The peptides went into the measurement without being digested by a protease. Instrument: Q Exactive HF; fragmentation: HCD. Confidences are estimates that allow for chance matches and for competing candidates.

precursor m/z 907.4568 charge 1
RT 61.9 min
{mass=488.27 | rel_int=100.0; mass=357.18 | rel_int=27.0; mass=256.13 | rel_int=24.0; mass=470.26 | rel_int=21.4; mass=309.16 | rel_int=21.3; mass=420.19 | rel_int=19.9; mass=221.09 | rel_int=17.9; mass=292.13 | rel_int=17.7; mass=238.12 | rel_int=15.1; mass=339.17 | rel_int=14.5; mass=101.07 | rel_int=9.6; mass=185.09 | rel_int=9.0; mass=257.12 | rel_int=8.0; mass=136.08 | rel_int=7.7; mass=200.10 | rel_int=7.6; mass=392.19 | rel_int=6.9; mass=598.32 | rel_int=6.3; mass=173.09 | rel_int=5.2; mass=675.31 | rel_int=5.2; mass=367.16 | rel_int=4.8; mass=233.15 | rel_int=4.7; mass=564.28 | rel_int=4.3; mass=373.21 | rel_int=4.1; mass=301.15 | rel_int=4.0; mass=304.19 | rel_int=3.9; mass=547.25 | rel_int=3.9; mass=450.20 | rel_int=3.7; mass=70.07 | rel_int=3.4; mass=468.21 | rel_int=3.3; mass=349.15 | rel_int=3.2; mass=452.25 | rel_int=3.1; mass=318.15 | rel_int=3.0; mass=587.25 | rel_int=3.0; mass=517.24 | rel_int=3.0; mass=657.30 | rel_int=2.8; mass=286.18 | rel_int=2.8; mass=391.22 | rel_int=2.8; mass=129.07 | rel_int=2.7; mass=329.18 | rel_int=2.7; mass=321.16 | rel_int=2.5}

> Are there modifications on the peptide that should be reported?
Modifications to report: none.

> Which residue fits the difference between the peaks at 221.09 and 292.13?
The two peaks differ by 71.04; this matches alanine (A), residue mass 71.04.

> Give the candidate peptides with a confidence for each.
1. YGAQPSATL | confident

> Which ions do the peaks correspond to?
P immonium = 70.07 | Q immonium = 101.07 | int(GA) = 129.07 | Y immonium = 136.08 | int(AT) = 173.09 | int(PS) = 185.09 | int(AQ) = 200.10 | b2 = 221.09 | y2 = 233.15 | int(PSA-H2O) = 238.12 | int(PSA) = 256.13 | int(GAQ) = 257.12 | y3-H2O = 286.18 | b3 = 292.13 | y3 = 304.19 | int(PSAT) = 357.18 | y4-H2O = 373.21 | y4 = 391.22 | a4 = 392.19 | b4 = 420.19 | y5-H2O = 470.26 | y5 = 488.27 | b5 = 517.24 | b6-NH3 = 587.25 | y6-H2O = 598.32 | b7-H2O = 657.30 | b7 = 675.31